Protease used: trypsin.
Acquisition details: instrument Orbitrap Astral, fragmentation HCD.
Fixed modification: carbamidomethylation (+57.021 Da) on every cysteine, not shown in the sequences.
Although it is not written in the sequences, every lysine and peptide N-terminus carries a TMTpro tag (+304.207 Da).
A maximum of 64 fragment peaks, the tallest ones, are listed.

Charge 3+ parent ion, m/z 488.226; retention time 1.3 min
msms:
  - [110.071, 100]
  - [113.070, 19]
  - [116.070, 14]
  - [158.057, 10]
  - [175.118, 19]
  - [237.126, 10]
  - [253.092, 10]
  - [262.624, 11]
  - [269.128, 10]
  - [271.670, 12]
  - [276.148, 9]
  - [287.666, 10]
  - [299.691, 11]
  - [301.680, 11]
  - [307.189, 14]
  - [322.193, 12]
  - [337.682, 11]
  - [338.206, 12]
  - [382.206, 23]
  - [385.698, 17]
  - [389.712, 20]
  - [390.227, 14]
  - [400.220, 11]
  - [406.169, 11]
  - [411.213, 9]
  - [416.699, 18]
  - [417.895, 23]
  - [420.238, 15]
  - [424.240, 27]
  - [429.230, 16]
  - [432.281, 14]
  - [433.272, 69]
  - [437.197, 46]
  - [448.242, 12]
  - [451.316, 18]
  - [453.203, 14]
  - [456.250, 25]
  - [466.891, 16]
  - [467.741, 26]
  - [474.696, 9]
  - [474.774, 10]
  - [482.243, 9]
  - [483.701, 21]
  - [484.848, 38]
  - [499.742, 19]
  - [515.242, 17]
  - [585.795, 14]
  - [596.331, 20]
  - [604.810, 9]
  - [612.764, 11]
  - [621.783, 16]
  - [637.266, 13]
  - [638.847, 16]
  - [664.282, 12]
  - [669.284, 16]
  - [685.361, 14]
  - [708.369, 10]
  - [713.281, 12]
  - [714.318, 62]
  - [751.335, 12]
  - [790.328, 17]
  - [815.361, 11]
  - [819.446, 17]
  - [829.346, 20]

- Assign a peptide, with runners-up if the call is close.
  QHDM(+15.99)GHMMR (firm)

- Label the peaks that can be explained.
  175.118 → y1
437.197 → y3
433.272 → b1
685.361 → b3
416.699 → b4^2
714.318 → y6-CH4SO
829.346 → y7-CH4SO
815.361 → b4-NH3
466.891 → parent-CH4SO^3
110.071 → immonium H

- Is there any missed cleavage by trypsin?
  Missed sites: 0.

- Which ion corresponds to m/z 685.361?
  For m/z 685.361, the assignment is b3: the first 3 residues (QHD), charge 1+.

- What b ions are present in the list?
  b1, b3 and b4.

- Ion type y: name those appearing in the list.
  y1 and y3.